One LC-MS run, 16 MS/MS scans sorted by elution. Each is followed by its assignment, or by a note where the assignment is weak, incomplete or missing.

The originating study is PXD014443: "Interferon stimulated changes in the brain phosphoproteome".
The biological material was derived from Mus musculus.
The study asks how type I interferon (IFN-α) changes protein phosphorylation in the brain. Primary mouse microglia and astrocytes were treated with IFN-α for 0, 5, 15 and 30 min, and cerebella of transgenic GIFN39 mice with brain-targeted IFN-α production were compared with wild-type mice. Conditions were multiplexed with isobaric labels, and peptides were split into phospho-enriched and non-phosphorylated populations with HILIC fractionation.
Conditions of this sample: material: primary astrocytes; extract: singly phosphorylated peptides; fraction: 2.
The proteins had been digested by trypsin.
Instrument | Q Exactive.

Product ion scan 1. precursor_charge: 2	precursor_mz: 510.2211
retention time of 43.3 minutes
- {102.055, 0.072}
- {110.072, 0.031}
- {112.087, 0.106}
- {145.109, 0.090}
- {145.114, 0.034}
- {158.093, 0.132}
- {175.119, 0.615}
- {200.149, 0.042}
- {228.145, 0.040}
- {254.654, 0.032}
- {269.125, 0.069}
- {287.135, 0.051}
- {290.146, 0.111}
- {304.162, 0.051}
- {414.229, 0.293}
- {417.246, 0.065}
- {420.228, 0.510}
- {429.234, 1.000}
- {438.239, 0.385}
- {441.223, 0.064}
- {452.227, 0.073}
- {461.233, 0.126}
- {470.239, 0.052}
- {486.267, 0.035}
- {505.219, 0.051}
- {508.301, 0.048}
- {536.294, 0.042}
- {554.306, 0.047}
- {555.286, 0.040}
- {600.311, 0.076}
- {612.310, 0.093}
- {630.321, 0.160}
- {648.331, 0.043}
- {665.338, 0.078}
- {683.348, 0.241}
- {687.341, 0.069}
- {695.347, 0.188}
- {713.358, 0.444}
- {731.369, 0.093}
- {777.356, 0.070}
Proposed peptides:
1. [iTRAQ4plex]-M[Oxidation]GSS[Phospho]IER (0.95)
Calculated mass: 1018.4276 Da
Stretches of unproven order: M1-S4
Ion assignments: y1 175.119; y2 304.162; y3 417.246; y1-NH3 158.093; y2-NH3 287.135; y4-H3PO4 486.267; y6-H3PO4 630.321; b4-H3PO4 505.219; parent-H3PO4²⁺ 461.233; imm. E 102.055; imm. R-NH3 112.087; whole tag 145.109

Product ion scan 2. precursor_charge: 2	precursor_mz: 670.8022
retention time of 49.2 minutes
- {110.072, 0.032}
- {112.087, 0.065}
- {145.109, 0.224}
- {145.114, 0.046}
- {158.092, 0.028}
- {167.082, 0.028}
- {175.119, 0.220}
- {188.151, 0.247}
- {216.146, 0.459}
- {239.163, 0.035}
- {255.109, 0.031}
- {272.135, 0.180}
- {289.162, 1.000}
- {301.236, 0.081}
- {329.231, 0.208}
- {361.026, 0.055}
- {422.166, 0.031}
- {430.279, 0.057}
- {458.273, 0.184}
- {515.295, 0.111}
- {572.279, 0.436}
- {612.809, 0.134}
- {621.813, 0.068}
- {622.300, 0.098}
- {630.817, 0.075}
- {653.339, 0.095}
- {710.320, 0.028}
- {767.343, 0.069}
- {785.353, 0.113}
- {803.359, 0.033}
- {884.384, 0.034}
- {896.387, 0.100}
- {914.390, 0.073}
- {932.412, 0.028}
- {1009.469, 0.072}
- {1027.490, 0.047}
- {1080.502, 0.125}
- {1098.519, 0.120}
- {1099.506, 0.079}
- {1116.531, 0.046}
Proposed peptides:
1. [iTRAQ4plex]-AIEGSS[Phospho]PADNR (0.90)
2. [iTRAQ4plex]-AIEGS[Phospho]SPADNR (0.10)
Calculated mass: 1339.5891 Da
Taxon: Mus musculus
Stretches of unproven order: S5-S6, P7-D9
Ion assignments (first sequence): y1 175.119; y2 289.162; y5 572.279; b1 216.146; b2 329.231; b3 458.273; b4 515.295; y1-NH3 158.092; y2-NH3 272.135; y8-H3PO4 785.353; y9-H3PO4 914.390; y10-H3PO4 1027.490; a1 188.151; a2 301.236; a3 430.279; parent-H3PO4²⁺ 621.813; imm. R-NH3 112.087; whole tag 145.109

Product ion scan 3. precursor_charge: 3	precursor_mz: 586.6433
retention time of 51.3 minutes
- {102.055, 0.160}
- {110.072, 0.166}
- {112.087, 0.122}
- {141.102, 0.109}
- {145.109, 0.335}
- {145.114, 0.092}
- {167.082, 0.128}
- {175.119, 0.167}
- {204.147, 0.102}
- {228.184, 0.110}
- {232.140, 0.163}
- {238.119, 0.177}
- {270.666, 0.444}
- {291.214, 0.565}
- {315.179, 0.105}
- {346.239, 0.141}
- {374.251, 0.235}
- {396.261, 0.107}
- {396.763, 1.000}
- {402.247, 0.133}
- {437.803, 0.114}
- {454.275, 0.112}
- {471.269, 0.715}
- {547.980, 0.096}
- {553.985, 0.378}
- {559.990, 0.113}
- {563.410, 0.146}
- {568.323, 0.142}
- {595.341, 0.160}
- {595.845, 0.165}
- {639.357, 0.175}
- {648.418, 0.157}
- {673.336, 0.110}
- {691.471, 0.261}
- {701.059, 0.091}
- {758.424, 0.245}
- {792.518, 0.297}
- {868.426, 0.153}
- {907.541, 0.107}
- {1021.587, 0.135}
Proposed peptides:
1. [iTRAQ4plex]-SGLS[Phospho]PANDTGAK[iTRAQ4plex]K[iTRAQ4plex] (0.99)
Calculated mass: 1756.9086 Da
Taxon: Mus musculus
Stretches of unproven order: G2-L3, P5-A6, G10-A11
Ion assignments: y1 291.214; y2 563.410; y4 691.471; y4²⁺ 346.239; y5 792.518; y5²⁺ 396.763; y6 907.541; y6²⁺ 454.275; y7 1021.587; y9²⁺ 595.341; b1 232.140; b3 402.247; b4-H3PO4 471.269; b5-H3PO4 568.323; b6-H3PO4 639.357; b8-H3PO4 868.426; a1 204.147; a3 374.251; parent-H3PO4³⁺ 553.985; whole tag 145.109; y9²⁺ M+1 595.845

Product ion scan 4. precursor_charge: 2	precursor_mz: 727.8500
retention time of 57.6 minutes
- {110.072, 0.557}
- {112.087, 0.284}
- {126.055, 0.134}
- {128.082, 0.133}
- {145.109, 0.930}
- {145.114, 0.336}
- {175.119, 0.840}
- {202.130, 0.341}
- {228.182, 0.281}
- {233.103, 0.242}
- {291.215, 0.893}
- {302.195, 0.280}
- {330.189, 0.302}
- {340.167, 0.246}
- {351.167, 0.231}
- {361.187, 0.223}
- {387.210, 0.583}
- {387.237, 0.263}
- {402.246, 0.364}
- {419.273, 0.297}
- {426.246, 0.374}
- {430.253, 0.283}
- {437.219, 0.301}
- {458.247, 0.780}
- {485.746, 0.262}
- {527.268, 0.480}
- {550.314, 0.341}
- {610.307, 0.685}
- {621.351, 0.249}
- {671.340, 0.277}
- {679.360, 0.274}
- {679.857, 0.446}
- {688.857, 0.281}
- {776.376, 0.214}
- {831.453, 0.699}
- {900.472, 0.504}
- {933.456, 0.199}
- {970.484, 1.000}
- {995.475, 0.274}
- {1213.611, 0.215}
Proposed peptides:
1. [iTRAQ4plex]-LEPPPS[Phospho]PHSNR (0.99)
Calculated mass: 1453.6837 Da
Taxon: Mus musculus
Stretches of unproven order: L1-E2, P3-S6, P7-N10
Ion assignments: y1 175.119; y5 610.307; b2 387.237; y6-H3PO4²⁺ 340.167; y7-H3PO4 776.376; y8-H3PO4²⁺ 437.219; y9-H3PO4 970.484; y9-H3PO4²⁺ 485.746; imm. H 110.072; imm. R-NH3 112.087; whole tag 145.109

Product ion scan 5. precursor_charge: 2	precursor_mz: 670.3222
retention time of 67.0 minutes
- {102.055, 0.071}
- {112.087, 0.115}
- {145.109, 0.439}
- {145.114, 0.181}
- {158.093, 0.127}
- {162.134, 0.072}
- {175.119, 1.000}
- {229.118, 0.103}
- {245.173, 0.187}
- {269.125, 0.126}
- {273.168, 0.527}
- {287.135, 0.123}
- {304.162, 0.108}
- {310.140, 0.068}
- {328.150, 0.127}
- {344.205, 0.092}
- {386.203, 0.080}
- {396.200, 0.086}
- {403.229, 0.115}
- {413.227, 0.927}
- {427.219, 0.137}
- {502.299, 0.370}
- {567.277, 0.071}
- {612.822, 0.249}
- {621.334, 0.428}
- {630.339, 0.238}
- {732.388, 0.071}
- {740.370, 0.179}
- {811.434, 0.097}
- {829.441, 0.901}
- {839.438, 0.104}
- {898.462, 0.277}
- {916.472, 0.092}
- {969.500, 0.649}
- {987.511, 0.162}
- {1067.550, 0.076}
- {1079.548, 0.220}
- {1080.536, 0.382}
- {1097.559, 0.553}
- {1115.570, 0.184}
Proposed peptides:
1. [iTRAQ4plex]-QAS[Phospho]PTEVVER (0.99)
Calculated mass: 1338.6302 Da
Taxon: Mus musculus
Stretches of unproven order: T5-E6
Ion assignments: y1 175.119; y2 304.162; y3 403.229; y4 502.299; y6 732.388; y7 829.441; b1 273.168; b2 344.205; y1-NH3 158.093; y2-NH3 287.135; y3-NH3 386.203; y7-H2O 811.434; y8-H3PO4 898.462; y9-H3PO4 969.500; b3-H3PO4 413.227; b6-H3PO4 740.370; b7-H3PO4 839.438; b9-H3PO4 1067.550; a1 245.173; parent-H3PO4²⁺ 621.334; internal EV 229.118; internal PTE-H2O 310.140; internal PTE 328.150; internal PTEV 427.219; imm. E 102.055; imm. R-NH3 112.087; whole tag 145.109

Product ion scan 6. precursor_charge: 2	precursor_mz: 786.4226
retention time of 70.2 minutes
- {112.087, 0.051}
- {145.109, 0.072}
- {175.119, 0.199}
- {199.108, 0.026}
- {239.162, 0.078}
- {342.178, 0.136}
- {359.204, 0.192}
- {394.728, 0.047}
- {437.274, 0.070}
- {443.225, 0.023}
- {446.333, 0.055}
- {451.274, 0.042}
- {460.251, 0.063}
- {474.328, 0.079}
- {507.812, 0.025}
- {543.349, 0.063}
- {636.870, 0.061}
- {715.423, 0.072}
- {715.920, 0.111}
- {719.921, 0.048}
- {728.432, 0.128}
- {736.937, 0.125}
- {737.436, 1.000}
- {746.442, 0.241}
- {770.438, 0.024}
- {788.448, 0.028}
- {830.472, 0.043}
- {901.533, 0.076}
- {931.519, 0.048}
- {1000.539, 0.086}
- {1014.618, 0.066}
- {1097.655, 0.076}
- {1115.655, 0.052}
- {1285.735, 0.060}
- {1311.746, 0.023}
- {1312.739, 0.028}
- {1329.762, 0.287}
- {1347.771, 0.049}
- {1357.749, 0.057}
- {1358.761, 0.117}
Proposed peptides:
1. [iTRAQ4plex]-GK[iTRAQ4plex]S[Phospho]TGSLLTPSR (0.98)
Calculated mass: 1570.8324 Da
Taxon: Mus musculus
Stretches of unproven order: G1-K2, G5-L8, P10-S11
Ion assignments: y1 175.119; y3 359.204; y4 460.251; y8 830.472; y9 931.519; b2 474.328; y3-NH3 342.178; y4-NH3 443.225; y10-H3PO4 1000.539; y11-H3PO4²⁺ 636.870; b3-H3PO4 543.349; b6-H3PO4 788.448; b6-H3PO4²⁺ 394.728; b7-H3PO4 901.533; b7-H3PO4²⁺ 451.274; b8-H3PO4 1014.618; b8-H3PO4²⁺ 507.812; a2 446.333; parent-H3PO4²⁺ 737.436; internal TP 199.108; imm. R-NH3 112.087; whole tag 145.109

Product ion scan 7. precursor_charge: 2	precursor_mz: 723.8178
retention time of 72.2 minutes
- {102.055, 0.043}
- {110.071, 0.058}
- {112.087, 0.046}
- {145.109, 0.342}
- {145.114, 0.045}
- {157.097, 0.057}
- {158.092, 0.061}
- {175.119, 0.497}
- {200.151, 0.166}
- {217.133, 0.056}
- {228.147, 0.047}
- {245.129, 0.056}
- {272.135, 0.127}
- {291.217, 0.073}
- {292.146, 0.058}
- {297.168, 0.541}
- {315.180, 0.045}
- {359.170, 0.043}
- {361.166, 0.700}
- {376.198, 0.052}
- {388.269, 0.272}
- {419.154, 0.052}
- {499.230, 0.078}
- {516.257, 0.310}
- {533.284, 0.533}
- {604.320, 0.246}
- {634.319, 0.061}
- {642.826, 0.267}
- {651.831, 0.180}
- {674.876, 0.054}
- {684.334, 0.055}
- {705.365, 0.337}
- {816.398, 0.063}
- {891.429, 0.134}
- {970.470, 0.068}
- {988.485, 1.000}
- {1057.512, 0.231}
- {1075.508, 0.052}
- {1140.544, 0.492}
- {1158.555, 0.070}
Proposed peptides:
1. [iTRAQ4plex]-M[Oxidation]S[Phospho]PGETAPFNR (0.99)
Calculated mass: 1445.6132 Da
Taxon: Mus musculus
Stretches of unproven order: G4-E5, P8-N10
Ion assignments: y1 175.119; y4 533.284; y5 604.320; y6 705.365; y8 891.429; y9 988.485; b1 292.146; y1-NH3 158.092; y2-NH3 272.135; y4-NH3 516.257; y7-H2O 816.398; y9-H2O 970.470; y10-H3PO4 1057.512; b2-H3PO4 361.166; internal PF-CO 217.133; internal PF 245.129; internal PFN 359.170; imm. E 102.055; imm. R-NH3 112.087; whole tag 145.109

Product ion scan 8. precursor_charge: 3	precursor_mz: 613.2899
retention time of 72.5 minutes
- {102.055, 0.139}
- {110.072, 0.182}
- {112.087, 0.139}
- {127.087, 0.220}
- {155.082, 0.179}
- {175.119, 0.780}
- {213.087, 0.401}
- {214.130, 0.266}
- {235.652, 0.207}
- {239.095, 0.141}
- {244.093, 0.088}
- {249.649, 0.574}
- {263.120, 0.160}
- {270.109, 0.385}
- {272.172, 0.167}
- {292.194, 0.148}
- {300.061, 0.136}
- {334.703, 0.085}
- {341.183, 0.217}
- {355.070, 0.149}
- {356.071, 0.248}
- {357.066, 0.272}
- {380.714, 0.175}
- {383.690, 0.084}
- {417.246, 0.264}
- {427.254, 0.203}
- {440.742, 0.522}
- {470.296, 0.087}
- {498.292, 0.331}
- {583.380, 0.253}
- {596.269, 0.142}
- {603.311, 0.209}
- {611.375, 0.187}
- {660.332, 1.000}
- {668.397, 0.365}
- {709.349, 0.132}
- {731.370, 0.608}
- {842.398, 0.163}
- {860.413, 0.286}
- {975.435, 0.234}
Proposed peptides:
1. [iTRAQ4plex]-RGS[Phospho]ALGPDEAGGELER (0.99)
Calculated mass: 1836.8489 Da
Taxon: Mus musculus
Stretches of unproven order: R1-S3, G12-E13, L14-E15
Ion assignments: y1 175.119; y3 417.246; y5 603.311; y6 660.332; y7 731.370; y8 860.413; y9 975.435; b3²⁺ 263.120; b4 596.269; b5 709.349; b6²⁺ 383.690; y8-H2O 842.398; b3-H3PO4 427.254; b3-H3PO4²⁺ 214.130; b4-H3PO4 498.292; b4-H3PO4²⁺ 249.649; b5-H3PO4 611.375; b6-H3PO4 668.397; b6-H3PO4²⁺ 334.703; b8-H3PO4²⁺ 440.742; internal GP-CO 127.087; internal GP 155.082; internal PD 213.087; internal GGE 244.093; internal GPD 270.109; imm. E 102.055; imm. R-NH3 112.087

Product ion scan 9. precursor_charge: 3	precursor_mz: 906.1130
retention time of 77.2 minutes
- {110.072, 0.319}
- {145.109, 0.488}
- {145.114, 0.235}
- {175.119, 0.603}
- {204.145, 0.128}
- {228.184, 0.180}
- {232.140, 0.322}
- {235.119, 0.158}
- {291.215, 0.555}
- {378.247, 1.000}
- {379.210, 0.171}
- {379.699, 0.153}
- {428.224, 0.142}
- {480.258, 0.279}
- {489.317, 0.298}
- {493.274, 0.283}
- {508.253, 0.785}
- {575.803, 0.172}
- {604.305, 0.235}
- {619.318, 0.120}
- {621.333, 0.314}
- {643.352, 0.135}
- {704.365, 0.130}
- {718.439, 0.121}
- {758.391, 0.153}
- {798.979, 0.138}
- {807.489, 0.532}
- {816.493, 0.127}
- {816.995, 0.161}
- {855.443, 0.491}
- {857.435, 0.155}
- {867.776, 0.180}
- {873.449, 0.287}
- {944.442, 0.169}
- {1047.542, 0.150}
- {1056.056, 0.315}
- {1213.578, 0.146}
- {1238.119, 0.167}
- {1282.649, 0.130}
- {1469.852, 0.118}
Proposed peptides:
1. [iTRAQ4plex]-SFEPSGK[iTRAQ4plex]ESVGSTLS[Phospho]PHQDSK[iTRAQ4plex] (0.70)
2. [iTRAQ4plex]-SFEPSGK[iTRAQ4plex]ESVGS[Phospho]TLSPHQDSK[iTRAQ4plex] (0.20)
3. [iTRAQ4plex]-SFEPSGK[iTRAQ4plex]ESVGST[Phospho]LSPHQDSK[iTRAQ4plex] (0.10)
Taxon: Mus musculus
Ion assignments (first sequence): y1 291.215; y2 378.247; y3 493.274; y4 621.333; y5 758.391; y5²⁺ 379.699; y6 855.443; y6²⁺ 428.224; b1 232.140; b2 379.210; b3 508.253; b8²⁺ 575.803; b9²⁺ 619.318; y4-NH3 604.305; y11-H3PO4 1282.649; y18-H3PO4²⁺ 1056.056; a1 204.145; a3 480.258; parent-H3PO4³⁺ 873.449; internal PH 235.119; internal PSGK[iTRAQ4plex]E 643.352; imm. H 110.072; whole tag 145.109

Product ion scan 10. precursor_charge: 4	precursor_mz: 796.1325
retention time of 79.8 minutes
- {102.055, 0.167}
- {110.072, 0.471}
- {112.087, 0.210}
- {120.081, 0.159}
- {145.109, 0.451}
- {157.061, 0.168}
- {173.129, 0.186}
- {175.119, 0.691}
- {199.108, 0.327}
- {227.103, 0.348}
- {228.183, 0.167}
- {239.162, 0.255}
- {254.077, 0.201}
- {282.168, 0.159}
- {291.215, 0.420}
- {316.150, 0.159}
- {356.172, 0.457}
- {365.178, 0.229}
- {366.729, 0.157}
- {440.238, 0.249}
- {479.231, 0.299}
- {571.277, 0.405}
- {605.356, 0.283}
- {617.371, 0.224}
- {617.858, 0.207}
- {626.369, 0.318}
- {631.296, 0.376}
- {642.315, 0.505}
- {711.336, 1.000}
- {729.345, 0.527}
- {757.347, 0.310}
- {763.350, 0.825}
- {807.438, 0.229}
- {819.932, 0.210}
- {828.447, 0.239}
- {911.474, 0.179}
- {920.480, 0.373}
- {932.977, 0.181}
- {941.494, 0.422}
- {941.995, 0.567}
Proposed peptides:
1. [iTRAQ4plex]-HTGMASIDSSAPETTSDSS[Phospho]PTLSRRPLR (0.40)
2. [iTRAQ4plex]-HTGMASIDSSAPETTSDS[Phospho]SPTLSRRPLR (0.20)
3. [iTRAQ4plex]-HTGMASIDSSAPETTSDSSPTLS[Phospho]RRPLR (0.15)
4. [iTRAQ4plex]-HTGMASIDSSAPETTSDSSPT[Phospho]LSRRPLR (0.10)
Taxon: Mus musculus
Ion assignments (first sequence): y1 175.119; b1 282.168; b3 440.238; b4 571.277; b5 642.315; b6 729.345; b6²⁺ 365.178; b8²⁺ 479.231; y11-H3PO4²⁺ 626.369; y15-H3PO4²⁺ 828.447; y17-H3PO4²⁺ 941.494; b6-H2O 711.336; b6-H2O²⁺ 356.172; internal PT 199.108; internal PE 227.103; internal SID 316.150; imm. E 102.055; imm. H 110.072; imm. R-NH3 112.087; whole tag 145.109; y17-H3PO4²⁺ M+1 941.995

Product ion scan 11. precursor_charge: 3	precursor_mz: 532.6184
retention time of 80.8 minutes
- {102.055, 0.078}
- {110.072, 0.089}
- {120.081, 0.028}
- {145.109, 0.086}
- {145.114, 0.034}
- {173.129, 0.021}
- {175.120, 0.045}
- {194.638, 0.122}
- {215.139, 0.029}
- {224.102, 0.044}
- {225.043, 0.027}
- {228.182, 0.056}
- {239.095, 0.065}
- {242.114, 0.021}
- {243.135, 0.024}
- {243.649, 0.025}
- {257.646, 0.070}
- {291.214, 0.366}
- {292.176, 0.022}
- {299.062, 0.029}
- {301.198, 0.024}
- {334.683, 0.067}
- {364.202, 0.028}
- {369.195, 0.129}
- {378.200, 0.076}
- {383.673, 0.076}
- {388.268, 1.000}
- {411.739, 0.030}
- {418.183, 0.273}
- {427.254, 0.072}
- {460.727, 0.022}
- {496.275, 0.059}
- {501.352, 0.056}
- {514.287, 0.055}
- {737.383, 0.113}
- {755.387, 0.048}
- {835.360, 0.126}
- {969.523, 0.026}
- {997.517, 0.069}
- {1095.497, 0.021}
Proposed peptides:
1. [iTRAQ4plex]-RGSS[Phospho]PGSLEIPK[iTRAQ4plex] (0.70)
2. [iTRAQ4plex]-RGS[Phospho]SPGSLEIPK[iTRAQ4plex] (0.30)
Taxon: Mus musculus
Ion assignments (first sequence): y1 291.214; y2 388.268; y2²⁺ 194.638; y3 501.352; b6²⁺ 383.673; b9 1095.497; b3-H2O 427.254; b4-H3PO4 514.287; b4-H3PO4²⁺ 257.646; b6-H3PO4²⁺ 334.683; b7-H3PO4 755.387; b7-H2O 835.360; b7-H3PO4²⁺ 378.200; b7-H2O²⁺ 418.183; b9-H3PO4 997.517; internal LE-CO 215.139; internal PGS-H2O 224.102; internal PGS 242.114; internal LE 243.135; imm. E 102.055; whole tag 145.109

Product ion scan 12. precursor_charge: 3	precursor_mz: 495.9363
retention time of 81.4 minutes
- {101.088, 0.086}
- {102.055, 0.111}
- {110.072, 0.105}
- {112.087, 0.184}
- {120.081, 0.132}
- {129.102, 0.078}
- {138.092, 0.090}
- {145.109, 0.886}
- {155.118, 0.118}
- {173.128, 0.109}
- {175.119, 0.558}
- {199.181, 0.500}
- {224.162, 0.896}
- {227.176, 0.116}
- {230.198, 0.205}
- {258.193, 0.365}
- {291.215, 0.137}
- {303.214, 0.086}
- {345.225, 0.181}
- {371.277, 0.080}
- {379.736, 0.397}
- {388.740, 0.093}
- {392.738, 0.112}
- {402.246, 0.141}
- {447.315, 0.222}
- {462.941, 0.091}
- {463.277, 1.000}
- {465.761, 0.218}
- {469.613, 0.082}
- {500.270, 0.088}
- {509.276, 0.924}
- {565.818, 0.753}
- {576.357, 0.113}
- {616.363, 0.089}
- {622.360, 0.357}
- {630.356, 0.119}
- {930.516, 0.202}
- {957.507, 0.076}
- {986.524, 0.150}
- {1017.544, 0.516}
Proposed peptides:
1. [iTRAQ4plex]-LLSGDS[Phospho]IEK[iTRAQ4plex]R (0.99)
Calculated mass: 1484.7843 Da
Taxon: Mus musculus
Stretches of unproven order: S3-D5
Ion assignments: y1 175.119; y2 447.315; y2²⁺ 224.162; y3 576.357; y4²⁺ 345.225; b1 258.193; b2 371.277; b5 630.356; y5-H3PO4²⁺ 379.736; y7-H3PO4 930.516; y7-H3PO4²⁺ 465.761; y8-H3PO4 1017.544; y8-H3PO4²⁺ 509.276; y9-H3PO4²⁺ 565.818; a1 230.198; parent-H3PO4³⁺ 463.277; internal EK[iTRAQ4plex] 402.246; imm. E 102.055; imm. R-NH3 112.087; whole tag 145.109

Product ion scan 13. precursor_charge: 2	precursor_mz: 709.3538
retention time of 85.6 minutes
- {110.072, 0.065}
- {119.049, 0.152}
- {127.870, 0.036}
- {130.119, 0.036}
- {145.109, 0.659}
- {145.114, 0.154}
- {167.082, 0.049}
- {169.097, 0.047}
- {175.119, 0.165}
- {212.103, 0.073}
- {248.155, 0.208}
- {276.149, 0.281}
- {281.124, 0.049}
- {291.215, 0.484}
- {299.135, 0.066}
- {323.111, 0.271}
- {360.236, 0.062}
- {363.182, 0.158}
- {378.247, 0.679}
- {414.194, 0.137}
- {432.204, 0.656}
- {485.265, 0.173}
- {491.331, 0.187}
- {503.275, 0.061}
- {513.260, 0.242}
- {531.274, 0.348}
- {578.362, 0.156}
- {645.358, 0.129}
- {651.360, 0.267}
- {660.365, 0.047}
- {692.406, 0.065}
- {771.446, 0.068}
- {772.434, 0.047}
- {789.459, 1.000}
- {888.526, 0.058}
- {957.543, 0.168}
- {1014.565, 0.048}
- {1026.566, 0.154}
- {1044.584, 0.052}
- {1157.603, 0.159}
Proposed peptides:
1. [iTRAQ4plex]-MSS[Phospho]VPNSLSK[iTRAQ4plex] (0.99)
Calculated mass: 1416.6928 Da
Taxon: Mus musculus
Stretches of unproven order: none
Ion assignments: y1 291.215; y2 378.247; y3 491.331; y4 578.362; y5 692.406; y6 789.459; y7 888.526; b1 276.149; b2 363.182; y2-H2O 360.236; y6-H2O 771.446; y6-NH3 772.434; y8-H3PO4 957.543; y9-H3PO4 1044.584; b3-H3PO4 432.204; b4-H3PO4 531.274; a1 248.155; parent-H3PO4²⁺ 660.365; internal PN 212.103; internal PNS-H2O 281.124; internal PNS 299.135; whole tag 145.109

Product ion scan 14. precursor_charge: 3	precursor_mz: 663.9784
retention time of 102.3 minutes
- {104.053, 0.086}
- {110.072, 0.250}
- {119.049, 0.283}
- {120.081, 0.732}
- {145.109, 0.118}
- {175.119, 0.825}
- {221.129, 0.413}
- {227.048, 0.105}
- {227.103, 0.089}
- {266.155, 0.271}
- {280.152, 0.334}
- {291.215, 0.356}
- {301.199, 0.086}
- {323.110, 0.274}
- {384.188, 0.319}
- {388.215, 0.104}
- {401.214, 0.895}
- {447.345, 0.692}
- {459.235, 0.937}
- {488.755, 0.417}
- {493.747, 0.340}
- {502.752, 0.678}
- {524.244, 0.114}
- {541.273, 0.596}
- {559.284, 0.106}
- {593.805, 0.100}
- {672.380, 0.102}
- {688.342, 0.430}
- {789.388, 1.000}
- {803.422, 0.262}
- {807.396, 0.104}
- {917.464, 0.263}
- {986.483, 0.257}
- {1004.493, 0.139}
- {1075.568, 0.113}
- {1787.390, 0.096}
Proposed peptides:
1. [iTRAQ4plex]-EREIMNSVTFGT[Phospho]PER (0.99)
Calculated mass: 1988.9149 Da
Taxon: Mus musculus
Stretches of unproven order: E1-E3, V8-T12, P13-E14
Ion assignments: y1 175.119; y3 401.214; b3²⁺ 280.152; b4 672.380; b5 803.422; b6 917.464; b6²⁺ 459.235; b7 1004.493; b7²⁺ 502.752; y3-NH3 384.188; y5-H3PO4 541.273; y6-H3PO4 688.342; y7-H3PO4 789.388; b7-H2O 986.483; b7-H2O²⁺ 493.747; b9-H2O²⁺ 593.805; internal PE 227.103; imm. M 104.053; imm. F 120.081; whole tag 145.109

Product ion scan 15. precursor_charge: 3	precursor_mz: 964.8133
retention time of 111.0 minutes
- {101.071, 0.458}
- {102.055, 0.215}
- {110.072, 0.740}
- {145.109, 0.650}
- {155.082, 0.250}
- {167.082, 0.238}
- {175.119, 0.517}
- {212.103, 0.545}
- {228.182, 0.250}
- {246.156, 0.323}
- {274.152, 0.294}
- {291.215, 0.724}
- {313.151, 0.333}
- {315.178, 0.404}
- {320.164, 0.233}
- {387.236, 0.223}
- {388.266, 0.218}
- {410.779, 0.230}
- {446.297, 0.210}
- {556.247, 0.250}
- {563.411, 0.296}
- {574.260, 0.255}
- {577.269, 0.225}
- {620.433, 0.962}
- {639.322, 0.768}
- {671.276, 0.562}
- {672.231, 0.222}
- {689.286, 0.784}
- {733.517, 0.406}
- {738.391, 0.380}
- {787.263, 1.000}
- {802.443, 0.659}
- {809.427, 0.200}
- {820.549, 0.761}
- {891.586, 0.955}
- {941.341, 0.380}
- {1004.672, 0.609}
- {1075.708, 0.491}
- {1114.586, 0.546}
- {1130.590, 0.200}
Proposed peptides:
1. [iTRAQ4plex]-TS[Phospho]GSDDPGLSSSTDSAQALASLGK[iTRAQ4plex]K[iTRAQ4plex] (0.60)
2. [iTRAQ4plex]-TSGS[Phospho]DDPGLSSSTDSAQALASLGK[iTRAQ4plex]K[iTRAQ4plex] (0.35)
Taxon: Mus musculus
Ion assignments (first sequence): y1 291.215; y2 563.411; y3 620.433; y4 733.517; y5 820.549; y5²⁺ 410.779; y6 891.586; y6²⁺ 446.297; y7 1004.672; y8 1075.708; b1 246.156; b5 672.231; b6 787.263; b8 941.341; b2-H3PO4 315.178; b5-H3PO4 574.260; b6-H3PO4 689.286; internal PG 155.082; imm. Q 101.071; whole tag 145.109

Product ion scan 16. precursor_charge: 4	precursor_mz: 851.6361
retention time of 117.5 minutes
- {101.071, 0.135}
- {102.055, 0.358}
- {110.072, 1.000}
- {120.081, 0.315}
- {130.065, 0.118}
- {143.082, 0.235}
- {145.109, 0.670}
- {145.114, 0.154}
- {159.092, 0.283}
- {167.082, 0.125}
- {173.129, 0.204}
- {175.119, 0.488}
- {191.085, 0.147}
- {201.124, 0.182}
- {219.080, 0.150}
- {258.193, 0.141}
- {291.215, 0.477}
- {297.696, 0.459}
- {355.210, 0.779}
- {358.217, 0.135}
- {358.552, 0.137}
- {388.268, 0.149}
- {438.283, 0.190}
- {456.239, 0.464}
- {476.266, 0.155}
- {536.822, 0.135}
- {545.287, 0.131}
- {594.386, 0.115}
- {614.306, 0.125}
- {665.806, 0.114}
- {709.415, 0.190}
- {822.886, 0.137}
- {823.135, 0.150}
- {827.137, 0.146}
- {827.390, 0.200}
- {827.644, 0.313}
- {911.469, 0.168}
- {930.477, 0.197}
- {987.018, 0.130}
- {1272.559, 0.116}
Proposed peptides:
1. [iTRAQ4plex]-LSMS[Phospho]SLETASLRDENSESESDSDDRFK[iTRAQ4plex] (0.60)
2. [iTRAQ4plex]-LSMSS[Phospho]LETASLRDENSESESDSDDRFK[iTRAQ4plex] (0.20)
Taxon: Mus musculus
Ion assignments (first sequence): y1 291.215; y2 438.283; y3 594.386; y3²⁺ 297.696; y4 709.415; y4²⁺ 355.210; y6 911.469; y6²⁺ 456.239; b1 258.193; b3 476.266; y21-NH3²⁺ 1272.559; b4-H3PO4 545.287; parent-H3PO4⁴⁺ 827.137; imm. E 102.055; imm. F 120.081; whole tag 145.109; parent-H3PO4⁴⁺ M+1 827.390; parent-H3PO4⁴⁺ M+2 827.644